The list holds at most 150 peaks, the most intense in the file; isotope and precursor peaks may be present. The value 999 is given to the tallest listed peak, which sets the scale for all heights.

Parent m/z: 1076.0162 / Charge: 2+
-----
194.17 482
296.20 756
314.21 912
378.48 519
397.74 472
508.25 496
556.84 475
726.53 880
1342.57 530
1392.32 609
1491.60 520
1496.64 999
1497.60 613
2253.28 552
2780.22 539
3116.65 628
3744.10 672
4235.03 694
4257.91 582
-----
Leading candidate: ISLLLDPGSFVESDM[+15.9949]FVEH
P(correct): 0.55
Alternatives: something unlisted, 0.45
Explained peaks: 296.20 = b3-H2O, 314.21 = b3, 1342.57 = y11, 1496.64 = y13

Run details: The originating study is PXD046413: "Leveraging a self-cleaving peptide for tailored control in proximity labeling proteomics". The sample under study is from Homo sapiens. Experimental condition: material: cells; extract: streptavidin pull-down of biotinylated proteins. Digest: trypsin. Data acquired on Q Exactive HF. Peaks come from MaxQuant's processed lists, in which most multiply charged fragments are given as 1+.